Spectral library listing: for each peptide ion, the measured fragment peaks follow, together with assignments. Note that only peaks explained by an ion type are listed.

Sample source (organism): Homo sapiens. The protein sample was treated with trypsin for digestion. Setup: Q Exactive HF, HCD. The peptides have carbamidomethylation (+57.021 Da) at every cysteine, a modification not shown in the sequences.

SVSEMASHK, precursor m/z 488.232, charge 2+
129.102 : 54 y(1)-18
130.086 : 23 y(1)-17
147.113 : 54 y(1)
159.113 : 100 a(2)
187.108 : 24 b(2)
284.172 : 12 y(2)
371.205 : 5 y(3)
395.184 : 5 y(7)(2+)
442.242 : 7 y(4)
573.280 : 13 y(5)
702.328 : 7 y(6)
771.349 : 6 y(7)-18
789.355 : 44 y(7)
ID confidence: confident, 99%